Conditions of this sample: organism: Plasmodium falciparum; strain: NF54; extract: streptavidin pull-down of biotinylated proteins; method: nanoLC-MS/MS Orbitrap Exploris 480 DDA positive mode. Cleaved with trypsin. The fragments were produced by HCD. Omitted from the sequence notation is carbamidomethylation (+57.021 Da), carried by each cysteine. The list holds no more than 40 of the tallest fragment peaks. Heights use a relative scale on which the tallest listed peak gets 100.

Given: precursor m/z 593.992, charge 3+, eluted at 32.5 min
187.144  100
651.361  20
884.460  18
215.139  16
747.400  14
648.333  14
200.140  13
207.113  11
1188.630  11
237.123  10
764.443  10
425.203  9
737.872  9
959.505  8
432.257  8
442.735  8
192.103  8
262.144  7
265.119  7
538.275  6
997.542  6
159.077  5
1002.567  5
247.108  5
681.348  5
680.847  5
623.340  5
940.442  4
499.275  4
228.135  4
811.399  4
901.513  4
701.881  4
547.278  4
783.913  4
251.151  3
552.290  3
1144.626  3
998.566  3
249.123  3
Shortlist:
- TIYTIGETHILIYDK - 0.99
PTMs: none | Chemical formula: C83H130N18O25 | Calculated monoisotopic mass: 1778.9455 Da | Matched intensity: 54% | Backbone bonds with an ion: 9 of 14
Annotation:
187.144  100 <a2>
651.361  20 <y5>
884.460  18 <n/a>
215.139  16 <b2>
747.400  14 <n/a>
648.333  14 <n/a>
200.140  13 <n/a>
207.113  11 <n/a>
1188.630  11 <y10>
237.123  10 <int. YT-CO>
764.443  10 <y6>
425.203  9 <y3>
737.872  9 <n/a>
959.505  8 <n/a>
432.257  8 <n/a>
442.735  8 <n/a>
192.103  8 <n/a>
262.144  7 <y2>
265.119  7 <int. YT>
538.275  6 <n/a>
997.542  6 <n/a>
159.077  5 <n/a>
1002.567  5 <y8>
247.108  5 <int. YT-H2O>
681.348  5 <n/a>
680.847  5 <n/a>
623.340  5 <n/a>
940.442  4 <n/a>
499.275  4 <n/a>
228.135  4 <n/a>
811.399  4 <n/a>
901.513  4 <y7>
701.881  4 <y12²⁺>
547.278  4 <n/a>
783.913  4 <n/a>
251.151  3 <int. HI>
552.290  3 <n/a>
1144.626  3 <n/a>
998.566  3 <n/a>
249.123  3 <n/a>